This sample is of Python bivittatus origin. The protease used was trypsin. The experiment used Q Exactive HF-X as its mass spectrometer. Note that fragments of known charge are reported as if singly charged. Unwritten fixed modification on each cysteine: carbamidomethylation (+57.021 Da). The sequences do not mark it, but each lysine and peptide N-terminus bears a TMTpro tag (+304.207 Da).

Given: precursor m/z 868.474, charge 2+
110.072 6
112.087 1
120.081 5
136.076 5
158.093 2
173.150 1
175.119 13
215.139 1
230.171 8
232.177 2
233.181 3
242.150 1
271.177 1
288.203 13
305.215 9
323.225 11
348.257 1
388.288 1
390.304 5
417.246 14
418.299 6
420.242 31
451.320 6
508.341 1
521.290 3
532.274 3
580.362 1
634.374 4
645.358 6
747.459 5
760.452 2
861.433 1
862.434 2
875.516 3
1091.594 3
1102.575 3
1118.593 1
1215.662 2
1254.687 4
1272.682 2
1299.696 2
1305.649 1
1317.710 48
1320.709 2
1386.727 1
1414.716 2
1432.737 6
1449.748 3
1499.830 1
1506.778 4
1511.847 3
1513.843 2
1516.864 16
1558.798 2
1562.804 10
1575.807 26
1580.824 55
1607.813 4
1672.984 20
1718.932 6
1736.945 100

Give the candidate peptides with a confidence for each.
N[Deamidated]TLLQSELDELR
Conf.: 99%

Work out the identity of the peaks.
112.087: imm. R-NH3, 158.093: y1-NH3, 175.119: y1, 271.177: y2-NH3, 288.203: y2, 305.215: tag ion, 417.246: y3, 420.242: b1, 521.290: b2, 532.274: y4, 634.374: b3, 645.358: y5, 747.459: b4, 861.433: y7, 875.516: b5, 1091.594: b7, 1102.575: y9, 1215.662: y10

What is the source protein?
Myosin heavy chain, cardiac muscle isoform isoform X3 (LOC103050634, A0A9F2QWV4), residues 1768 to 1779.